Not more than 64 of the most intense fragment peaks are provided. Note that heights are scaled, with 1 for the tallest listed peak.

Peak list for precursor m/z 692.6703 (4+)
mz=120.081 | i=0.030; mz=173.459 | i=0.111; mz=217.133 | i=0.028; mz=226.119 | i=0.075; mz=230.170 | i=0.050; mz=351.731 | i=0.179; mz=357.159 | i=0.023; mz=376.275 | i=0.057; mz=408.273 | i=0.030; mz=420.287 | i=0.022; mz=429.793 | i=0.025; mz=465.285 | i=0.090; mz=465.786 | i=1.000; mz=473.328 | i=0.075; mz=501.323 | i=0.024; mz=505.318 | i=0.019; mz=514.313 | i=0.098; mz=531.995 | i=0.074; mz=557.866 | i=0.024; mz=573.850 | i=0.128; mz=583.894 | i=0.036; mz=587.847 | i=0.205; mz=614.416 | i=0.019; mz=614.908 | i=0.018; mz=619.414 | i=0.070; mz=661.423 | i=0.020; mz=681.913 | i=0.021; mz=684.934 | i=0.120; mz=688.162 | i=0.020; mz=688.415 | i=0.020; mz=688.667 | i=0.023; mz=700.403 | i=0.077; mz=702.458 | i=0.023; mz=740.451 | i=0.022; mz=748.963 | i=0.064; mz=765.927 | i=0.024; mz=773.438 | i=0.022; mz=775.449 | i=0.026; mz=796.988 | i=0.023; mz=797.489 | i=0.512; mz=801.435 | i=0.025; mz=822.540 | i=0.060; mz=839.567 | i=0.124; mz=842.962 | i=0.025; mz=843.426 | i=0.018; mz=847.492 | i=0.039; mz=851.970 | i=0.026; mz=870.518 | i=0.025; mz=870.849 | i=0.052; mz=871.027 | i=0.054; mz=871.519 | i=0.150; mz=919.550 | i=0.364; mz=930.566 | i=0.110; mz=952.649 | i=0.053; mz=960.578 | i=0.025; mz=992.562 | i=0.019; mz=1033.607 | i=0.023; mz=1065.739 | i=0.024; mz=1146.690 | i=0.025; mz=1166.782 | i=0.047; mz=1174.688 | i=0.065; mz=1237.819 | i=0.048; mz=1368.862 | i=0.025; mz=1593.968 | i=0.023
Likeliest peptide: (tmt)-K(tmt)DIDPFPQMATLLPLRPK(tmt)
Est. probability: 99%
Calculated mass: 2766.6439 Da; Precursor mass error: +3.0 ppm; Intensity explained: 81%; Source protein: Regulator of G-protein signaling 22 (RGS22, Q8NE09); Location: 536-553; Species: Homo sapiens; Precursor neutral mass: 2766.652 Da; Order not fixed by the main ion series: K1-D2, P14-R16
Explained peaks: 120.081 (imm. F) | 226.119 (PQ internal) | 230.170 (tag ion) | 351.731 (b2^2) | 357.159 (PQM internal) | 376.275 (y1) | 408.273 (b3^2) | 420.287 (y5^2) | 465.786 (b4^2) | 473.328 (y2) | 514.313 (b5^2) | 531.995 (y12^3) | 583.894 (y8^2) | 587.847 (b6^2) | 619.414 (y9^2) | 684.934 (y10^2) | 688.162 (precursor-H2O^4) | 688.415 (precursor-NH3^4) | 688.667 (precursor-NH3^4+i) | 700.403 (b8^2) | 702.458 (b2) | 740.451 (y11-NH3^2) | 748.963 (y11^2) | 765.927 (b9^2) | 797.489 (y12^2) | 801.435 (b10^2) | 822.540 (y5-NH3) | 839.567 (y5) | 842.962 (b11-H2O^2) | 851.970 (b11^2) | 871.027 (y13^2) | 919.550 (y14^2) | 930.566 (b4) | 952.649 (y6) | 1033.607 (y16^2) | 1065.739 (y7) | 1146.690 (a6) | 1166.782 (y8) | 1174.688 (b6) | 1237.819 (y9) | 1368.862 (y10) | 1593.968 (y12)

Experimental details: Organism: Homo sapiens. Protease used: trypsin. Instrument used: Orbitrap Fusion. Fragmentation used: HCD.